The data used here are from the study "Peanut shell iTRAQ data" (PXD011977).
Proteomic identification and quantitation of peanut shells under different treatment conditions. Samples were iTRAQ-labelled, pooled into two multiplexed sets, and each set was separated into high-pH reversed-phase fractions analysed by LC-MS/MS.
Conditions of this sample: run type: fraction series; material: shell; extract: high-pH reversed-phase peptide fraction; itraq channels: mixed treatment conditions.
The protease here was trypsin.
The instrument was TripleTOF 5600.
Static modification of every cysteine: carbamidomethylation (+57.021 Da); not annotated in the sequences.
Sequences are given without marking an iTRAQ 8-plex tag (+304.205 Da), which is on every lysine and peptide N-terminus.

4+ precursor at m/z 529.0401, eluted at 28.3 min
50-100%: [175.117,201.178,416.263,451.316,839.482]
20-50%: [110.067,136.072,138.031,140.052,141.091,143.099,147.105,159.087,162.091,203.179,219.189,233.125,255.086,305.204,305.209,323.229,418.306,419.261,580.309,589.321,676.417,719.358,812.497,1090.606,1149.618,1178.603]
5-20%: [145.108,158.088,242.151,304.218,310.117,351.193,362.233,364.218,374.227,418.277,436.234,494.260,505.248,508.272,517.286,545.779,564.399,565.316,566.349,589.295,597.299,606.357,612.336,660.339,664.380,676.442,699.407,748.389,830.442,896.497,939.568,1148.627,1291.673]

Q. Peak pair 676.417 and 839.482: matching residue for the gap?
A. Taking the difference yields 163.065, in agreement with tyrosine (Y), residue mass 163.063.

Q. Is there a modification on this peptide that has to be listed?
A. No.

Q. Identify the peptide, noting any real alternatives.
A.
1. DGDRVVSGSPYFLGAIR	99%

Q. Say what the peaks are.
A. 175.117 -> y1; 242.151 -> internal LGA; 416.263 -> y4; 508.272 -> b7-H2O^2+; 517.286 -> b7^2+; 565.316 -> y16^3+; 580.309 -> b9-H2O^2+; 589.321 -> b9^2+; 676.417 -> y6; 719.358 -> b11^2+; 748.389 -> b4; 830.442 -> b5-NH3; 839.482 -> y7; 1149.618 -> y11-H2O

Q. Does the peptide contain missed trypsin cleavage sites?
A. 1, located after R4.

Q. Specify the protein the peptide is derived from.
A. Uncharacterized protein (Ahy_A05g023777, A0A445D4P0), residues 27 to 43.

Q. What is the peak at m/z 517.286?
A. The ion b7^2+ gives the peak at m/z 517.286; it corresponds to the first 7 residues (DGDRVVS), charge 2+.

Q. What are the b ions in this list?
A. b4, b7, b9 and b11.